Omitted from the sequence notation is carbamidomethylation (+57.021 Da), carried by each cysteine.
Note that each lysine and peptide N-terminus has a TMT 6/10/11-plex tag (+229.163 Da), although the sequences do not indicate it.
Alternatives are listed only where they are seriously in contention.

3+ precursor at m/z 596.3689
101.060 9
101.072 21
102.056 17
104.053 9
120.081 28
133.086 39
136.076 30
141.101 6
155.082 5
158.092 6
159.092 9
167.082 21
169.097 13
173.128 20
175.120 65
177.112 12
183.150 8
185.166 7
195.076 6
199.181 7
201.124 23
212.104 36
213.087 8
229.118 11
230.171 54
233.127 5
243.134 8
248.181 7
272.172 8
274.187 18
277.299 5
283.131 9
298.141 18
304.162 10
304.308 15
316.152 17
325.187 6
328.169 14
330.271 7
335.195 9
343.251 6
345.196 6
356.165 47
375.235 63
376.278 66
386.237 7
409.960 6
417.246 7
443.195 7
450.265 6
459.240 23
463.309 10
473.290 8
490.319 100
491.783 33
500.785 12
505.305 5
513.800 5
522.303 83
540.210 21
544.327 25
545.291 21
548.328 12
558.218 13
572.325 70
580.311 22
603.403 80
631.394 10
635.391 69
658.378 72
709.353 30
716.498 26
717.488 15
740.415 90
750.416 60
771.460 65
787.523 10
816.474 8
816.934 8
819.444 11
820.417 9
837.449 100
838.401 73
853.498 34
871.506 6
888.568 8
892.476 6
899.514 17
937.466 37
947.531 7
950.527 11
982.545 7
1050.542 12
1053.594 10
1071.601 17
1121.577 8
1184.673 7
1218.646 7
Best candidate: WELIQTALLNK (confident)
Calculated mass: 1786.0759 Da; Matched intensity: 28%; Backbone bonds with an ion: 9 of 10; Protein's organism: Rattus norvegicus; Order not shown by the fragments: W1-E2
What each peak is:
y2	490.32
y3	603.40
b3	658.38
y1	376.28
b4	771.46
intact tag	230.17
y4	716.50
Imm-Q	101.07
b2	545.29
b7	1071.60
Imm-E	102.06
b5	899.51
y5	787.52
b7-H2O	1053.59
Imm-W	159.09
y2-NH3	473.29
y6	888.57
b6-H2O	982.55
b8	1184.67
Looks chimeric with: DNIPALVEEYLER (3+, m/z 597.32): y1 175.12, y2 304.16, y3 417.25, b2 459.24, b3 572.33, y4 580.31, y5 709.35, b5 740.42, b6 853.50, y7 937.47, y8 1050.54, y9 1121.58

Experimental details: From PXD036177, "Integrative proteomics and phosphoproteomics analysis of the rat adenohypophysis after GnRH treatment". Source organism: Rattus norvegicus. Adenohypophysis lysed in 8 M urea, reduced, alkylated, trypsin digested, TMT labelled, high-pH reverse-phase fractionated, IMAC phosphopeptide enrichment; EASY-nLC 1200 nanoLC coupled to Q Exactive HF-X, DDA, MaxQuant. Sample conditions: material: adenohypophysis; multiplexed conditions: negative control and GnRH (gonadorelin) treated. The proteins were cleaved with trypsin. Fragmented using HCD.